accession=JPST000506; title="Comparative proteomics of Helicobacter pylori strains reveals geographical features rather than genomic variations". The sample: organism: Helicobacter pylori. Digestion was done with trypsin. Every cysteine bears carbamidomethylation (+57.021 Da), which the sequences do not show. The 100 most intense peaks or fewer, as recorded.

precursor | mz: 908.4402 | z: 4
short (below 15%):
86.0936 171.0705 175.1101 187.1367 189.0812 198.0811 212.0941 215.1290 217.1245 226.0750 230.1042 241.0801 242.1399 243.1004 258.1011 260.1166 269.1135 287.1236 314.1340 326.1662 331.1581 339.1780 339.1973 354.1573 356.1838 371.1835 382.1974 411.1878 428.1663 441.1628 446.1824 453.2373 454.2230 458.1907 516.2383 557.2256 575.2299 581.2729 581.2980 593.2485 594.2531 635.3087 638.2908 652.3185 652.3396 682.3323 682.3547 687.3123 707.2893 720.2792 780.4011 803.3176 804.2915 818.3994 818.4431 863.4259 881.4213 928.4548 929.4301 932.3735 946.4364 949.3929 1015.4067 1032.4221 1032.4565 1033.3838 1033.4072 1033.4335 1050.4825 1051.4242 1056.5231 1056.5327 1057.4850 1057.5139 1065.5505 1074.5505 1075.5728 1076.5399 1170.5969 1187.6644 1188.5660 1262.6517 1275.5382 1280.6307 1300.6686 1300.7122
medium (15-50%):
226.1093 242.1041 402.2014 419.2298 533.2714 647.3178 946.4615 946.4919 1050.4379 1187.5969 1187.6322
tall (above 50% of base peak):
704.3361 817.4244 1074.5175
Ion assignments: [(419.2298, "y3 +PFR"), (533.2714, "y4 +N"), (647.3178, "y5 +N"), (704.3361, "y6 +G"), (817.4244, "y7 +L"), (946.4615, "y8 +E"), (1074.5175, "y9 +Q"), (1187.5969, "y10 +I"), (1300.6686, "y11 +L"), (189.0812, "b2 +TS"), (260.1166, "b3 +A"), (331.1581, "b4 +A"), (446.1824, "b5 +D"), (593.2485, "b6 +F"), (707.2893, "b7 +N"), (949.3929, "b9 +NQ"), (1050.4379, "b10 +T"), (1275.5382, "b12 +PQ"), (402.2014, "y3-NH3"), (687.3123, "y6-NH3"), (928.4548, "y8-H2O"), (929.4301, "y8-NH3"), (1056.5231, "y9-H2O"), (1057.4850, "y9-NH3"), (1170.5969, "y10-NH3"), (428.1663, "b5-H2O"), (575.2299, "b6-H2O"), (803.3176, "b8-H2O"), (804.2915, "b8-NH3"), (932.3735, "b9-NH3"), (1032.4221, "b10-H2O"), (1033.4072, "b10-NH3"), (339.1973, "int. PQL"), (454.2230, "int. PQLD"), (458.1907, "int. NNQT"), (86.0936, "immonium L/I"), (594.2531, "b6 iso1")]
Possible identities:
- TSAADFNNQTPQLDQAQTLANTLIQELGNNPFR, 0.70
- TSAADFNNQTPQINQAQTLANTLIQELGNNPFR selected as M+1, 0.20
More than one peptide fits the precursor and some of the fragments.